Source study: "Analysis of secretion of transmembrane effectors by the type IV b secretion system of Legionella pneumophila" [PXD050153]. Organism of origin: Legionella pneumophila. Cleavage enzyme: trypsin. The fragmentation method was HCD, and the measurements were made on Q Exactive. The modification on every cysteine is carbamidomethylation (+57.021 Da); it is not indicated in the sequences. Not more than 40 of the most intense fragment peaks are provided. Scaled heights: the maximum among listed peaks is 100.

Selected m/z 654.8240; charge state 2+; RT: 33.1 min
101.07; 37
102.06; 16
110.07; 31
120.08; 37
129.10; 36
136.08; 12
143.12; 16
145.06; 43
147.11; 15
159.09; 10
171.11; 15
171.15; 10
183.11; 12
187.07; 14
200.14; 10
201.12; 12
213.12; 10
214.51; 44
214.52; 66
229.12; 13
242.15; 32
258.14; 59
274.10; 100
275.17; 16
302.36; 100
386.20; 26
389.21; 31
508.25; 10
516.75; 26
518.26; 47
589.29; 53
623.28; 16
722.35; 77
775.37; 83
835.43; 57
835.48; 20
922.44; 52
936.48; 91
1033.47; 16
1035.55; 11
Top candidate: SGEVTIVDEFGR - 99%
Matched intensity: 33%; Bond coverage: 7 of 11; From protein: DNA-directed RNA polymerase subunit beta' (rpoC, Q5ZYP9); Neutral mass: 1307.633 Da
Assigned peaks: 102.06 [imm. E], 120.08 [imm. F], 145.06 [b2], 274.10 [b3], 508.25 [y4], 623.28 [y5], 722.35 [y6], 835.43 [y7], 936.48 [y8], 1035.55 [y9]
Apparently also in the isolation window: SGLQFWAENQK, charge 2, m/z 654.32; its peaks: 147.11 [y1], 258.14 [b3], 275.17 [y2], 386.20 [b4], 389.21 [y3], 518.26 [y4], 589.29 [y5], 775.37 [y6], 922.44 [y7], 1033.47 [b9]